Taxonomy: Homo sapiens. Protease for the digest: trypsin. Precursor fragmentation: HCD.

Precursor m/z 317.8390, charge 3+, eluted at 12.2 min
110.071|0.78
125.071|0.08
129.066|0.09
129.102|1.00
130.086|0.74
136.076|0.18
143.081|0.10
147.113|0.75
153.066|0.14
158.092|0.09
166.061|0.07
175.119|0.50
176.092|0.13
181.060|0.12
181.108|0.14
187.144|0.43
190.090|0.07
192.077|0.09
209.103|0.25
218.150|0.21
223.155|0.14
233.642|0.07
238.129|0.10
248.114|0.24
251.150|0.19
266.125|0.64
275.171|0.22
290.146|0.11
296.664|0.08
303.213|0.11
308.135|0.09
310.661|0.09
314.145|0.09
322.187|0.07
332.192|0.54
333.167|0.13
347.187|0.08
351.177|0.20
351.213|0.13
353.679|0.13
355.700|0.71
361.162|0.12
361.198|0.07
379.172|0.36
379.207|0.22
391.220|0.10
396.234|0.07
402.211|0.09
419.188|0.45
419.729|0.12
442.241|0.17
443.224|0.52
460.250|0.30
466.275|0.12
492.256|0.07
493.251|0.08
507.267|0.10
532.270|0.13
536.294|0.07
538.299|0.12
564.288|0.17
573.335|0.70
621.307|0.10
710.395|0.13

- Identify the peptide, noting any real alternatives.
  (ac)-AGAHLQGGAK
P(correct): 0.99

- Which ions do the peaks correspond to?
  110.071 -> immonium H; 129.066 -> int GA; 129.102 -> y1-H2O; 130.086 -> y1-NH3; 143.081 -> a2; 147.113 -> y1; 153.066 -> b2-H2O; 181.108 -> int AH-CO; 190.090 -> b4^2; 209.103 -> int AH; 218.150 -> y2; 223.155 -> int HL-CO; 251.150 -> int HL; 266.125 -> int GAH; 275.171 -> y3; 310.661 -> b6^2; 314.145 -> int QGGA; 322.187 -> int AHL; 332.192 -> y4; 347.187 -> y7-NH3^2; 351.177 -> a4; 355.700 -> y7^2; 361.162 -> b4-H2O; 379.172 -> b4; 379.207 -> int HLQ; 391.220 -> y8^2; 419.729 -> y9^2; 443.224 -> y5-NH3; 460.250 -> y5; 492.256 -> b5; 573.335 -> y6; 710.395 -> y7

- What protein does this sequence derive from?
  Glyceraldehyde-3-phosphate dehydrogenase (GAPDH, P04406), residues 108 to 117.

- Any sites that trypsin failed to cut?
  Count: 0.